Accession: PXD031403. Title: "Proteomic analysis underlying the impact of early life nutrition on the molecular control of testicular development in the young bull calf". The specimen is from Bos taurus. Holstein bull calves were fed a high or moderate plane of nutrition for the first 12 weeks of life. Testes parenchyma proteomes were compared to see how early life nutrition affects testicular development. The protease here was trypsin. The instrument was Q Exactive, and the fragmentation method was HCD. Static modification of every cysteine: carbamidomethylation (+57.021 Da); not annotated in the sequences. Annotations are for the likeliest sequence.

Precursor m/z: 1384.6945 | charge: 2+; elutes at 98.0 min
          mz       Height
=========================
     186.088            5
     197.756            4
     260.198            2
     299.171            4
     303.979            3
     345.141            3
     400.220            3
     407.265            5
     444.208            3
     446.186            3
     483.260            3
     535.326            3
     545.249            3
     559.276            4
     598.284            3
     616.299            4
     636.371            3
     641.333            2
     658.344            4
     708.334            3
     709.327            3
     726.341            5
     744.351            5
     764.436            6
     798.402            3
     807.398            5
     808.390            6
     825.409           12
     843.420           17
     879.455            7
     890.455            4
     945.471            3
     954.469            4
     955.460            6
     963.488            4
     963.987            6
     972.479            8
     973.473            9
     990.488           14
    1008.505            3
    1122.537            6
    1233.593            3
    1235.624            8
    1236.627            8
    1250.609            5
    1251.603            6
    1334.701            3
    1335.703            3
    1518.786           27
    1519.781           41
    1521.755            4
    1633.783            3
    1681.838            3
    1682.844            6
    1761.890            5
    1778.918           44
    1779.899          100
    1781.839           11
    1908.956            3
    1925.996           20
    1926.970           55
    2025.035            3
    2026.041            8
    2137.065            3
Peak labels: 260.198 y2 | 407.265 y3 | 535.326 y4 | 636.371 y5 | 764.436 y6 | 879.455 y7 | 1008.505 y8 | 1122.537 y9 | 1235.624 y10 | 1334.701 y11 | 1518.786 y13 | 1681.838 y14 | 1778.918 y15 | 1925.996 y16 | 963.488 y16^2+ | 2025.035 y17 | 186.088 b2 | 299.171 b3 | 400.220 b4 | 616.299 b6 | 744.351 b7 | 843.420 b8 | 990.488 b9 | 1250.609 b11 | 1761.890 y15-NH3 | 1908.956 y16-NH3 | 954.469 y16-H2O^2+ | 483.260 b5-H2O | 598.284 b6-H2O | 726.341 b7-H2O | 825.409 b8-H2O | 972.479 b9-H2O | 973.473 b9-NH3 | 1233.593 b11-NH3 | 345.141 internal TDQ | 444.208 internal TDQV | 446.186 internal TTDQ | 963.987 y16^2+ M+1 | 1236.627 y10 M+1 | 1251.603 b11 M+1 | 1335.703 y11 M+1 | 1519.781 y13 M+1 | 1682.844 y14 M+1
First choice: GQLTTDQVFPYPSVLNEDQTQFLK
Confidence: 0.99
Lower-ranked matches: none found
Monoisotopic mass: 2767.3705 Da
Mass error: +1.4 ppm
Share of listed intensity explained: 58%
Protein match: Very long-chain specific acyl-CoA dehydrogenase, mitochondrial (ACADVL, P48818)
Location: 80-103
Protein's organism: Bos taurus
Precursor neutral mass: 2767.374 Da
Residues whose order the peaks leave open: G1-Q2, T5-D6, P12-S13, L23-K24